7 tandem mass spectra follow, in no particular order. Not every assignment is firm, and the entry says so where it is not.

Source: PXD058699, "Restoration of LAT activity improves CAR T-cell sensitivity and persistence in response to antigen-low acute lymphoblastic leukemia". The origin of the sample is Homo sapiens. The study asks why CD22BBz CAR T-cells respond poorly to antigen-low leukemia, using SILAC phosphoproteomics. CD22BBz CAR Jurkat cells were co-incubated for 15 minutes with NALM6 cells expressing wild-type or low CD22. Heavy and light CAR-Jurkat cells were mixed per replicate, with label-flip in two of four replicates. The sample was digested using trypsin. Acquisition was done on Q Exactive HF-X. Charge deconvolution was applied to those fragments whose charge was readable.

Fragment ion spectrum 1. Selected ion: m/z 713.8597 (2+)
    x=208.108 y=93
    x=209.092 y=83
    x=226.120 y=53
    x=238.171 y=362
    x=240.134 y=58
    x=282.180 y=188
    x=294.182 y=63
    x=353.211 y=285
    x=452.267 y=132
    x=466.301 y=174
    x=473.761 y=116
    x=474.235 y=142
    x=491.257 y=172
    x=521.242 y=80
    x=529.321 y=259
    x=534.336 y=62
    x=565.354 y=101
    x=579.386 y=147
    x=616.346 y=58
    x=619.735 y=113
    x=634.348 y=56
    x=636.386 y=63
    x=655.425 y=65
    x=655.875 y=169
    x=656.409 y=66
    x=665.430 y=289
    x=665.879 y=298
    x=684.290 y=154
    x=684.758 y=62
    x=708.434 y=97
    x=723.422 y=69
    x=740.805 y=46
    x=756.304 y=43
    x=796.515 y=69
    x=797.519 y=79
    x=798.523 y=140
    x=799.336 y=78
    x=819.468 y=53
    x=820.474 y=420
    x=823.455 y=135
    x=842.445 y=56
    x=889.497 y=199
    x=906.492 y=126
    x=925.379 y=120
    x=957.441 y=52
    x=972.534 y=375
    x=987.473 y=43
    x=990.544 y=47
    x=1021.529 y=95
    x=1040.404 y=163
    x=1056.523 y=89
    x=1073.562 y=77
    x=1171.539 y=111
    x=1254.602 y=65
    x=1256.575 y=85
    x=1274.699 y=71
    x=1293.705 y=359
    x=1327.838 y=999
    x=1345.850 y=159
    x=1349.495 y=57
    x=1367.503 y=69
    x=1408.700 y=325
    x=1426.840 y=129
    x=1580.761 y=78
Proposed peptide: QPLTS[Phospho]PSALVDSK[Label:2H(4)] [high]
Calculated mass: 1425.7054 Da
From protein: AT-rich interactive domain-containing protein 5B (ARID5B, Q14865)
Residues: 562-574
Protein's organism: Homo sapiens
Peak identities:
* 208.108 = b2-H2O
* 209.092 = b2-NH3
* 226.120 = b2
* 238.171 = y2
* 452.267 = y4
* 565.354 = y5
* 636.386 = y6
* 723.422 = y7
* 820.474 = y8
* 889.497 = y9-H3PO4
* 957.441 = b9-H2O
* 987.473 = y9
* 990.544 = y10-H3PO4
* 1056.523 = b10-H2O
* 1171.539 = b11-H2O

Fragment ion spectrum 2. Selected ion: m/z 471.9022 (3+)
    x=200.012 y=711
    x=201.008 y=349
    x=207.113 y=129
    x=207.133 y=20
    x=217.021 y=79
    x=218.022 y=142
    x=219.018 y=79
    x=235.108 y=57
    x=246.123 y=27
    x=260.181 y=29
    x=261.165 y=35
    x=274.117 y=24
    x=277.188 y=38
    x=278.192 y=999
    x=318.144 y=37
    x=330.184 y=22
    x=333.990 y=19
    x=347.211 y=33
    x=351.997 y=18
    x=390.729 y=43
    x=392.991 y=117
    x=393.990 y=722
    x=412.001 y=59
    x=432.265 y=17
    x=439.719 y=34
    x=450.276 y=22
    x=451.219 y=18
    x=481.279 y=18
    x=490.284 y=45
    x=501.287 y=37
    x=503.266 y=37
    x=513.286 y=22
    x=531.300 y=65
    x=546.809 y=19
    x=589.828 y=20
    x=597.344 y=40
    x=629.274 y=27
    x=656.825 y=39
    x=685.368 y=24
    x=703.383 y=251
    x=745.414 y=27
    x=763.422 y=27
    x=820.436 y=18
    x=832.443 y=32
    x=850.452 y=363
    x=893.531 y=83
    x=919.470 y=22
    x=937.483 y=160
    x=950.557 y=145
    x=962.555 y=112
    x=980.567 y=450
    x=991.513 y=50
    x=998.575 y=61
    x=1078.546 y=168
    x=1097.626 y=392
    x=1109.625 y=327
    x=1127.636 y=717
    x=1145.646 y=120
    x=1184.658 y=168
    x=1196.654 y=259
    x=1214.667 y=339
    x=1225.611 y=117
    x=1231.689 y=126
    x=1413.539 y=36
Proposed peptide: TSFSLSR[Label:13C(6)]PSS[Phospho]PR[Label:13C(6)] [fairly high]
Calculated mass: 1412.6852 Da
From protein: RNA exonuclease 1 homolog (REXO1, Q8N1G1)
Residues: 905-916
Protein's organism: Homo sapiens
Peak identities:
* 260.181 = y2-H2O
* 261.165 = y2-NH3
* 278.192 = y2
* 318.144 = b3-H2O
* 347.211 = y3-H3PO4
* 390.729 = y7-H3PO4++
* 439.719 = y7++
* 450.276 = internal-SLSR[Label:13C(6)]
* 531.300 = y5-H3PO4
* 629.274 = y5
* 656.825 = y11++
* 893.531 = y8-H3PO4
* 980.567 = y9-H3PO4
* 991.513 = y8
* 1078.546 = y9
* 1127.636 = y10-H3PO4
* 1214.667 = y11-H3PO4
* 1225.611 = y10

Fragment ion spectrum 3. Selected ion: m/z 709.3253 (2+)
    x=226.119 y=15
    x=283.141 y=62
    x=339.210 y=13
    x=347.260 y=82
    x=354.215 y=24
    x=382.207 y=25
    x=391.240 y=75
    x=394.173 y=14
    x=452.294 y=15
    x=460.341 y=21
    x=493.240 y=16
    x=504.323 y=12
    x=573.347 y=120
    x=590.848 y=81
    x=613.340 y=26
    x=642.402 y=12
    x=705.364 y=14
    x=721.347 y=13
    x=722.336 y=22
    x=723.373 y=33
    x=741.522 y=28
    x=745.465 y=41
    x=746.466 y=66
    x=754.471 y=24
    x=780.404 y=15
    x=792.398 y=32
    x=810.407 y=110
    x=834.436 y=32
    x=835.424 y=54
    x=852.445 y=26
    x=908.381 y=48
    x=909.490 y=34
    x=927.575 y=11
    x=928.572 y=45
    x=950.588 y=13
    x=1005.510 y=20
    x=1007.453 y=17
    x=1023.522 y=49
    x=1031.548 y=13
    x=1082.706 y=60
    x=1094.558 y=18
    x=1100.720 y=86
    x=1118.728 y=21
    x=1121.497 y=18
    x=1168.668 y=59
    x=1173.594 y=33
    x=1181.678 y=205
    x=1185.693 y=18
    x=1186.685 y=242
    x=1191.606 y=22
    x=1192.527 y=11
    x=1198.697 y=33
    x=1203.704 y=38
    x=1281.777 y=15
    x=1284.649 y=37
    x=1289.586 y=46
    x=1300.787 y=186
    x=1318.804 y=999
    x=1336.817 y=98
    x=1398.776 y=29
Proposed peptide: GAPANVSS[Phospho]SDLTGR[Label:13C(6)] [very low] or GAPANVSSS[Phospho]DLTGR[Label:13C(6)] [very low] or GAPANVS[Phospho]SSDLTGR[Label:13C(6)] [very low]
From protein: Casein kinase I isoform epsilon (CSNK1E, P49674)
Residues: 383-396
Protein's organism: Homo sapiens
Peak identities, assuming the first:
* 226.119 = b3
* 339.210 = y3
* 394.173 = b5-NH3
* 452.294 = y4
* 493.240 = b6-NH3
* 723.373 = y7-H3PO4
* 810.407 = y8-H3PO4
* 908.381 = y8
* 1007.453 = y9
* 1023.522 = y10-H3PO4
* 1094.558 = y11-H3PO4
* 1121.497 = y10
* 1191.606 = y12-H3PO4
* 1192.527 = y11
* 1289.586 = y12

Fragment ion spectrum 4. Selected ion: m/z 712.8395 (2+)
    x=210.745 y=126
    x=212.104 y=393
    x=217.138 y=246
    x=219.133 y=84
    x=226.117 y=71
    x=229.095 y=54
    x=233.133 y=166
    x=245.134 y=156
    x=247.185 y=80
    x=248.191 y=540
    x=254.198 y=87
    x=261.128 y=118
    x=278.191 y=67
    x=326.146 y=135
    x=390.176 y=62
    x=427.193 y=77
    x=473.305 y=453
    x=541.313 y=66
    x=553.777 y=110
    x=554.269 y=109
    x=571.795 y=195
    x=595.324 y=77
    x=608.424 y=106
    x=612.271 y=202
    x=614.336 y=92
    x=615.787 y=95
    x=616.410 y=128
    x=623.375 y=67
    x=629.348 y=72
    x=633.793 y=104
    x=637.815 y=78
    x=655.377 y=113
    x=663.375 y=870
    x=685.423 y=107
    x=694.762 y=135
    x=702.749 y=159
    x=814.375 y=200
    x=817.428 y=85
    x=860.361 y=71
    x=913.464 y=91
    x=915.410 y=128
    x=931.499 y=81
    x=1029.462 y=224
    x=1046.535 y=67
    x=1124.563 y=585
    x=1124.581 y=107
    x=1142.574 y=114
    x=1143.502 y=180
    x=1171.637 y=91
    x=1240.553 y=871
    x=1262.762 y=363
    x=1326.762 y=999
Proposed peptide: ALPNNTSSS[Phospho]PQPK[Label:2H(4)] [medium] or ALPNNTSS[Phospho]SPQPK[Label:2H(4)] [very low] or ALPNNTS[Phospho]SSPQPK[Label:2H(4)] [very low]
From protein: Cellular tumor antigen p53 (TP53, P04637)
Residues: 307-319
Protein's organism: Homo sapiens
Peak identities, assuming the first:
* 248.191 = y2
* 326.146 = internal-PNN
* 427.193 = internal-PNNT
* 473.305 = y4
* 571.795 = y11-H3PO4++
* 612.271 = y11-NH3++
* 629.348 = y6-H3PO4
* 814.375 = y7
* 817.428 = y8-H3PO4
* 915.410 = y8
* 1029.462 = y9
* 1142.574 = y11-H3PO4
* 1143.502 = y10
* 1240.553 = y11

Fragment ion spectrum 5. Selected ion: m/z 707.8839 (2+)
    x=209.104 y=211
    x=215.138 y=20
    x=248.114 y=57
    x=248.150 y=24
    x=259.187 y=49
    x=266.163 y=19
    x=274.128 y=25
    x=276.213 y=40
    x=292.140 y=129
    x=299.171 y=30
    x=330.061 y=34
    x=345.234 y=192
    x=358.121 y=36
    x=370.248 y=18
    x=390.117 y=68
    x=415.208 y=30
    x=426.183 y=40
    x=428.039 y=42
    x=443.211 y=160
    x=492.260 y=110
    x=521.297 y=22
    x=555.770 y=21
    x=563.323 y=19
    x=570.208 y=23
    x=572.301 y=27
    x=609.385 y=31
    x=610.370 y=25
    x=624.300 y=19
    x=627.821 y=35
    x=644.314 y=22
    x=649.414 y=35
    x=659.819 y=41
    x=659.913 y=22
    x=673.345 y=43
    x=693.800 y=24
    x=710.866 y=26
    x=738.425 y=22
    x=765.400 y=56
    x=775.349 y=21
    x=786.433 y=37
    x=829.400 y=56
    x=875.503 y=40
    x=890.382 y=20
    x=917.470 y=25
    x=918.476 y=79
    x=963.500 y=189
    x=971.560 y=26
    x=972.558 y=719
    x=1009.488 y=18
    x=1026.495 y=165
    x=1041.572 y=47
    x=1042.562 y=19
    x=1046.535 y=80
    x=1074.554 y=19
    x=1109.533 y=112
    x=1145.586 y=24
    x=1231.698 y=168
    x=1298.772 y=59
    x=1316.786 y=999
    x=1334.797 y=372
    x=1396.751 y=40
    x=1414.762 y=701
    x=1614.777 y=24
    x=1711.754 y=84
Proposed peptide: LR[Label:13C(6)]S[Phospho]PPEALVQGR[Label:13C(6)] [fairly high]
Calculated mass: 1413.7532 Da
From protein: LIM domain and actin-binding protein 1 (LIMA1, Q9UHB6)
Residues: 130-141
Protein's organism: Homo sapiens
Peak identities:
* 259.187 = b2-NH3
* 276.213 = b2
* 345.234 = b3-H3PO4
* 426.183 = b3-NH3
* 443.211 = b3
* 521.297 = y10-H3PO4++
* 649.414 = y6
* 875.503 = y8
* 972.558 = y9
* 1041.572 = y10-H3PO4
* 1042.562 = y10-H3PO4 isotope
* 1414.762 = precursor

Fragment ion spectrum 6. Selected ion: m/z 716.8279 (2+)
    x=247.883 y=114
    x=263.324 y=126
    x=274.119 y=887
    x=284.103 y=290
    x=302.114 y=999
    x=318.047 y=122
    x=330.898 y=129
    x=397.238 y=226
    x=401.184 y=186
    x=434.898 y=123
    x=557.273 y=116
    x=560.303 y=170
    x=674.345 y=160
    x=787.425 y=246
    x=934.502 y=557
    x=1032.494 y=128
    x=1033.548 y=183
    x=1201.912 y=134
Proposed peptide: DWVFINYT[Phospho]YK[Label:2H(4)] [low]
Peak identities:
* 274.119 = a2
* 284.103 = b2-H2O
* 302.114 = b2
* 397.238 = y3-H3PO4
* 401.184 = b3
* 557.273 = y8-H2O++
* 560.303 = y4-H3PO4
* 674.345 = y5-H3PO4
* 787.425 = y6-H3PO4
* 934.502 = y7-H3PO4
* 1032.494 = y7
* 1033.548 = y8-H3PO4

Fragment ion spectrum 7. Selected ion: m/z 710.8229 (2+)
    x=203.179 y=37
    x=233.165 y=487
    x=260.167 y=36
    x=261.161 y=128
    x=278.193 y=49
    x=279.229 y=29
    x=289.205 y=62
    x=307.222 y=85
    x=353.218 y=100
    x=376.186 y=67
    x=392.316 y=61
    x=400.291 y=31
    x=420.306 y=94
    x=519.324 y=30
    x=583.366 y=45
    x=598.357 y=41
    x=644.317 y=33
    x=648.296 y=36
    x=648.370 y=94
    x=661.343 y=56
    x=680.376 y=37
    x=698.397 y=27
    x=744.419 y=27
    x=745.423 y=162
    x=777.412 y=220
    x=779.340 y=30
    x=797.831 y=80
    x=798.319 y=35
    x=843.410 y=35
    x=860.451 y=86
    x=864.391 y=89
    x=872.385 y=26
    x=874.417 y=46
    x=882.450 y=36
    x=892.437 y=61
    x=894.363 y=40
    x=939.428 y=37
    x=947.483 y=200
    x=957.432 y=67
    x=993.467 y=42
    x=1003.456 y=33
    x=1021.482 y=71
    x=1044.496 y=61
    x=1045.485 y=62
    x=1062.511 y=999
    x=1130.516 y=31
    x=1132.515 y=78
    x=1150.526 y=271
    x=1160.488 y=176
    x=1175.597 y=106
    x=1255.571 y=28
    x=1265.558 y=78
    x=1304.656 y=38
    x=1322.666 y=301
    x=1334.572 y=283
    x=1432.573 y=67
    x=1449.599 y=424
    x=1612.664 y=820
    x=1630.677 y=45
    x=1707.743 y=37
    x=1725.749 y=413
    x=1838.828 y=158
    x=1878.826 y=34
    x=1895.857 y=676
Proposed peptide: FIDSDFS[Phospho]ESK[Label:2H(4)]R[Label:13C(6)] [fairly high] or FIDSDFSES[Phospho]K[Label:2H(4)]R[Label:13C(6)] [very low]
Calculated mass: 1419.6317 Da
From protein: Transcription factor Dp-2 (TFDP2, Q14188)
Residues: 111-121
Protein's organism: Homo sapiens
Peak identities, assuming the first:
* 233.165 = a2
* 261.161 = b2
* 376.186 = b3
* 400.291 = y3
* 598.357 = y5-H3PO4
* 745.423 = y6-H3PO4
* 843.410 = y6
* 860.451 = y7-H3PO4
* 947.483 = y8-H3PO4
* 1045.485 = y8
* 1062.511 = y9-H3PO4
* 1160.488 = y9
* 1175.597 = y10-H3PO4
* 1255.571 = y10-H2O